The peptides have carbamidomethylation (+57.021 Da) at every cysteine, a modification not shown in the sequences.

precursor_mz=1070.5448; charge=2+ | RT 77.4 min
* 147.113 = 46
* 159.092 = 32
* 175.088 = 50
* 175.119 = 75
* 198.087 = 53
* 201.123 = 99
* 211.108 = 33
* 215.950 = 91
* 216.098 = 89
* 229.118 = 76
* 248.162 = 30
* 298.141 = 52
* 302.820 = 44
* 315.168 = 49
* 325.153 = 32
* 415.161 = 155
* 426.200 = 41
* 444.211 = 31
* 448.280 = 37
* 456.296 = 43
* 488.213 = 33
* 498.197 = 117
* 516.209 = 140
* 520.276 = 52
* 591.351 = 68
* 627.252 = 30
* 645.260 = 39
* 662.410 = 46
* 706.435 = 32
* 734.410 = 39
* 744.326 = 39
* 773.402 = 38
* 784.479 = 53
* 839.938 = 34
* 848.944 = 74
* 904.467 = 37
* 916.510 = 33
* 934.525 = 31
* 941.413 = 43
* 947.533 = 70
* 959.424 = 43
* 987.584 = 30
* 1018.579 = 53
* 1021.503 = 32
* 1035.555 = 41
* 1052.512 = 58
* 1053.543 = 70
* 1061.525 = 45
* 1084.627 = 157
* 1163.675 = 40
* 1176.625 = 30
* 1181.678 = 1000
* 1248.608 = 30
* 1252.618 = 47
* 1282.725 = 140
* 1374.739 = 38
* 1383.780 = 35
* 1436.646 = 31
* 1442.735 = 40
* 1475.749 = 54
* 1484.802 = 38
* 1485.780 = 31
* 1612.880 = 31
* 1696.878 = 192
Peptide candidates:
  EVSQPDW[Oxidation]TPPPEVTLSLTK (prob. 0.90)
Modifications: oxidation on W7
Formula: C96H150N22O33
Precursor mass error: +0.7 ppm
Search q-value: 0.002
From protein: Protein disulfide-isomerase A4 (Pdia4, P08003)
Location: 159-177
Residues whose order the peaks leave open: E1-V2, S3-Q4, P5-D6, P11-V13, T14-L15, S16-L17
Peak labels: 1181.678 [y11] | 1696.878 [y15] | 1084.627 [y10] | 415.161 [int(PDW[Oxidation])] | 516.209 [int(PDW[Oxidation]T)] | 1282.725 [y12] | 201.123 [a2] | 216.098 [int(SQ)] | 229.118 [b2] | 848.944 [y15++] | 591.351 [y11++] | 198.087 [int(SQ-H2O)] | 298.141 [b3-H2O] | 520.276 [int(PPPEV)] | 315.168 [int(VSQ)] | 662.410 [y6] | 147.113 [y1] | 1061.525 [precursor-H2O++] | 959.424 [b8] | 941.413 [b8-H2O] | 426.200 [b4-H2O] | 1163.675 [y11-H2O] | 1484.802 [y13] | 448.280 [y4] | 904.467 [y16-NH3++] | 839.938 [y15-H2O++] | 211.108 [b2-H2O] | 159.092 [imm(W)] | 444.211 [b4] | 248.162 [y2] | 987.584 [y9]

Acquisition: The sample is from Mus musculus. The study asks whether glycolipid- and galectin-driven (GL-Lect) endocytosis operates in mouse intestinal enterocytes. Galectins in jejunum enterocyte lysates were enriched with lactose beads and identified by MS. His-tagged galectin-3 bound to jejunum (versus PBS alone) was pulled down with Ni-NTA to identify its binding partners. Peptides were generated by digestion with trypsin. Method used for fragmentation: HCD.